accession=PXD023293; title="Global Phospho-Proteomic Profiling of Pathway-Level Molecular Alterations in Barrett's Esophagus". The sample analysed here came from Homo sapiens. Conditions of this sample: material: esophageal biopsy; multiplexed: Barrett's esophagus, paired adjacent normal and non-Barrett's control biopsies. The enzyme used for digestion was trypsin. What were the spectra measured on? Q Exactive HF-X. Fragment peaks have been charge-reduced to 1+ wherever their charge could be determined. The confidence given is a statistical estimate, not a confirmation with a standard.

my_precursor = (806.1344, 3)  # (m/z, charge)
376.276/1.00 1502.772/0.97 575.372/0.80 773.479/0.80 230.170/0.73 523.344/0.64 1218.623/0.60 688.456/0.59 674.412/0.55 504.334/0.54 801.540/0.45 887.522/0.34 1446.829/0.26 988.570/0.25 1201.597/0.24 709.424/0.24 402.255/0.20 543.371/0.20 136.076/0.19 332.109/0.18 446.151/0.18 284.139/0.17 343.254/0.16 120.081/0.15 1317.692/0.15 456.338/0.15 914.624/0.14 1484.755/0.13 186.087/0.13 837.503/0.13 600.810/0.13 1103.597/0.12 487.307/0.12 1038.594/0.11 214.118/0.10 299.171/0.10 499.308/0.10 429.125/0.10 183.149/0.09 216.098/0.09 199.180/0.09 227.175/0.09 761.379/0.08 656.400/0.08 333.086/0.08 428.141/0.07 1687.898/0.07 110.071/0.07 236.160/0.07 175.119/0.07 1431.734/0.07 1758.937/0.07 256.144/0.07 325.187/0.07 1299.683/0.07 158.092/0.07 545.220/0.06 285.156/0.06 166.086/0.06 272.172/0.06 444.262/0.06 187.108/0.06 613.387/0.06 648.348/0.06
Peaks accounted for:
m/z 158.09: internal NA-CO
m/z 186.09: internal NA
m/z 199.18: internal II-CO
m/z 214.12: internal VN
m/z 216.10: internal NT
m/z 227.18: internal II
m/z 230.17: cleaved tag
m/z 285.16: internal VNA
m/z 299.17: internal NAI
m/z 332.11: internal TDD
m/z 343.25: b_1+
m/z 376.28: y_1+
m/z 446.15: internal NTDD
m/z 456.34: b_2+
m/z 487.31: y_2-NH3+
m/z 504.33: y_2+
m/z 543.37: b_3+
m/z 575.37: y_3+
m/z 656.40: b_4-H2O+
m/z 674.41: b_4+
m/z 688.46: y_4+
m/z 773.48: b_5+
m/z 801.54: y_5+
m/z 887.52: b_6+
m/z 914.62: y_6+
m/z 988.57: b_7+
m/z 1103.60: b_8+
m/z 1201.60: b_9-NH3+
m/z 1218.62: b_9+
m/z 1299.68: b_10-H2O+
m/z 1317.69: b_10+
m/z 1431.73: b_11+
m/z 1484.76: b_12-H2O+
m/z 1502.77: b_12+
Best candidate: (tmt)-ILSMVNTDDVNAIILAQK(tmt)
Probability: 0.99
Modifications: a TMT 6/10/11-plex tag on the N-terminus and a TMT 6/10/11-plex tag on K18
Molecular formula: C101[13C]8H188N24[15N]2O32S
Calculated mass: 2415.3813 Da
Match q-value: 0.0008
Protein match: KxDL motif-containing protein 1 (KXD1, Q9BQD3)
Species: Homo sapiens
Measured neutral mass: 2415.381 Da
Order not fixed by the main ion series: none